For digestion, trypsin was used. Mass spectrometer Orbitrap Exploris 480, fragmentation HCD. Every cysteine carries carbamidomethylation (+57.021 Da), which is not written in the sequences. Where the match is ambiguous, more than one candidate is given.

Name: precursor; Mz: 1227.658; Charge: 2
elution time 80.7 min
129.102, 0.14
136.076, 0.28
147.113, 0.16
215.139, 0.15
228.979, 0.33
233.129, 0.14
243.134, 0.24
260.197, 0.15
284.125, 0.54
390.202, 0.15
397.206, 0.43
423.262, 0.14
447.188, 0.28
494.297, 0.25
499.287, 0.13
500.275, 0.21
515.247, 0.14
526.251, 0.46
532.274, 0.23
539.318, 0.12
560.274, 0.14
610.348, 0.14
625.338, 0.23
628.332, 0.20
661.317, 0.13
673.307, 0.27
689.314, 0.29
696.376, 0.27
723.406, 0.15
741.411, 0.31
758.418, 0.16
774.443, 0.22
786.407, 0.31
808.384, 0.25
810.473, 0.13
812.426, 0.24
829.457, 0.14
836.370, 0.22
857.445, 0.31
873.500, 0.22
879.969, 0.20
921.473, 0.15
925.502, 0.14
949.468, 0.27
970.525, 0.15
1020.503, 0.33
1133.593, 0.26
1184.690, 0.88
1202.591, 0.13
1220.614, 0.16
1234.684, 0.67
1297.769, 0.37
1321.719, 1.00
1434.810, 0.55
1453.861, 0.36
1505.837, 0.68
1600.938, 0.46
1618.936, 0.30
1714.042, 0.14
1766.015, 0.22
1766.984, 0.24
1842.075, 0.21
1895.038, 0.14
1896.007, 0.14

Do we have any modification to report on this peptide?
No modification to report.

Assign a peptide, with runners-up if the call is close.
1. YPGELEFLAISPLTNLAMAYLK [confident]

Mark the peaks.
129.102 = y1-18 | 136.076 = Imm-Y | 147.113 = y1 | 215.139 = internal-LT | 233.129 = a2 | 243.134 = internal-EL | 260.197 = y2 | 284.125 = internal-PGE | 390.202 = internal-LEF | 397.206 = internal-PGEL | 423.262 = y3 | 447.188 = b4 | 494.297 = y4 | 526.251 = internal-PGELE | 532.274 = a5 | 539.318 = internal-PLTNL | 560.274 = b5 | 625.338 = y5 | 661.317 = a6 | 689.314 = b6 | 696.376 = y6 | 921.473 = a8 | 949.468 = b8 | 1020.503 = b9 | 1133.593 = b10 | 1220.614 = b11 | 1234.684 = y11 | 1321.719 = y12 | 1434.810 = y13 | 1505.837 = y14 | 1618.936 = y15 | 1766.015 = y16 | 1895.038 = y17

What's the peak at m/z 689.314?
The identity of the m/z 689.314 peak is b6: the first 6 residues (YPGELE), charge 1+.

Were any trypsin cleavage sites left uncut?
There are none.

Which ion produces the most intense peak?
At m/z 1321.719 the ion is y12, which denotes the last 12 residues (SPLTNLAMAYLK), charge 1+.